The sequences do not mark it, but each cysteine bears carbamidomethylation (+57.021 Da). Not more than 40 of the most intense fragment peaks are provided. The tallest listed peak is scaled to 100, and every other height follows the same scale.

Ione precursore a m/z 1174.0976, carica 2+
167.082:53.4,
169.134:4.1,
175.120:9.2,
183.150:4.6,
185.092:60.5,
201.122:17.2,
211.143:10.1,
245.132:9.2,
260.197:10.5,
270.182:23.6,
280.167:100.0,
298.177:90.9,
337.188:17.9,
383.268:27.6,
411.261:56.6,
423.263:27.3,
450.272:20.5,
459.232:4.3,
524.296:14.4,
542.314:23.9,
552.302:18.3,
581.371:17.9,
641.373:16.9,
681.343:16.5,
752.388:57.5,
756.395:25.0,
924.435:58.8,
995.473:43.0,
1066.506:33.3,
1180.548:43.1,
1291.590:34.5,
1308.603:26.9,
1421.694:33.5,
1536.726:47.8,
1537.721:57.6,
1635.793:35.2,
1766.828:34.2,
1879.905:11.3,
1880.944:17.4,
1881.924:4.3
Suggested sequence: VAPSILMVDIQNAAGDAEEYLK
Posterior probability: 0.99
Next best: nothing close
Chemical formula: C103H167N25O35S
Precursor error: +1.2 ppm
Explained intensity: 86%
Taxon: Arabidopsis thaliana
Measured neutral mass: 2346.181 Da
Assigned peaks: 260.20 is y2; 423.26 is y3; 552.30 is y4; 681.34 is y5; 752.39 is y6; 924.44 is y8; 995.47 is y9; 1066.51 is y10; 1180.55 is y11; 1308.60 is y12; 1421.69 is y13; 1536.73 is y14; 1635.79 is y15; 1766.83 is y16; 1879.91 is y17; 581.37 is b6; 1291.59 is y12-NH3; 337.19 is b4-H2O; 450.27 is b5-H2O; 167.08 is int PS-H2O; 185.09 is int PS; 201.12 is int SI; 245.13 is int LM; 280.17 is int PSI-H2O; 298.18 is int PSI; 411.26 is int PSIL; 641.37 is int PSILMV; 1537.72 is y14 M+1

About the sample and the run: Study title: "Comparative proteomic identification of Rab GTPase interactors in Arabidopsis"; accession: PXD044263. The sample analysed here came from Arabidopsis thaliana. Recorded for this sample: strain: Col-0; material: roots; treatment: naphthyl acetic acid; dose: 5 µM; time: 3 days after treatment (17 days growth); medium: 0.3x Murashige and Skoog, 1% sucrose, liquid; extract: anti-GFP co-immunoprecipitation of crosslinked microsomes. Digestion protease: trypsin. Spectra from Q Exactive.